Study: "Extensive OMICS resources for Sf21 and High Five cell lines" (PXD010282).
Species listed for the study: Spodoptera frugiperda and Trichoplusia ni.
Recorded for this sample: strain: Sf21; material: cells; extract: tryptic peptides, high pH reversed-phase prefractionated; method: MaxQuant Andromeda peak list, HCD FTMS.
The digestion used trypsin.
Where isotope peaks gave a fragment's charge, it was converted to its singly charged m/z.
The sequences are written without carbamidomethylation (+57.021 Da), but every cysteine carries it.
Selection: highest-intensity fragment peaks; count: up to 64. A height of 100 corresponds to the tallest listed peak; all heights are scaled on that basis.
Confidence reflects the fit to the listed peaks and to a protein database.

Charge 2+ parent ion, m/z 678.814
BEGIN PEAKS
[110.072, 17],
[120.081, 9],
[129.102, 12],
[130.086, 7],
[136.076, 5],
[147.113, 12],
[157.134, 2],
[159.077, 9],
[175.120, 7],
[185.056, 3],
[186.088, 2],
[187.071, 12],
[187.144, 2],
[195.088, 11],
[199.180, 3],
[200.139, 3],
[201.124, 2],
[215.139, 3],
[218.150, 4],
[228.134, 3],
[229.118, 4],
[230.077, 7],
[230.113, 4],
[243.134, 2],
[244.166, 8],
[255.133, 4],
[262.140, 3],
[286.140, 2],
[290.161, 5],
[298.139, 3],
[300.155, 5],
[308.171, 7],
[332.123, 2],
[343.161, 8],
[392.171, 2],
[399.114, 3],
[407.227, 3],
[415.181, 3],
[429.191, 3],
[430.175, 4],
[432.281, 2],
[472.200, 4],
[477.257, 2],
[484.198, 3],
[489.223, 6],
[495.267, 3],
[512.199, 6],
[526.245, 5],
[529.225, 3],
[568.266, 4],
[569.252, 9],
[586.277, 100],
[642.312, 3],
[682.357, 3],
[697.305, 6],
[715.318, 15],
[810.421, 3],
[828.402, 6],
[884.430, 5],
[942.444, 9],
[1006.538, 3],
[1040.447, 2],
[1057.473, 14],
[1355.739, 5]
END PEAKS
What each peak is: 159.077 is a2; 175.120 is y1; 187.071 is b2; 200.139 is int NL-CO; 201.124 is int ID-CO; 215.139 is int LE-CO; 228.134 is int NL; 229.118 is int ID; 230.077 is int DN; 243.134 is int LE; 300.155 is b3; 343.161 is int IDN; 392.171 is y3; 415.181 is b4; 472.200 is y4-NH3; 489.223 is y4; 512.199 is b5-NH3; 529.225 is b5; 569.252 is y5-NH3; 586.277 is y5; 642.312 is b6; 697.305 is y6-H2O; 715.318 is y6; 828.402 is y7; 942.444 is y8; 1040.447 is y9-NH3; 1057.473 is y9
Interpretation: DAIDNLEPPGCR
How sure: 99%
PTMs: only the fixed ones
Bonds covered: 9 of 11
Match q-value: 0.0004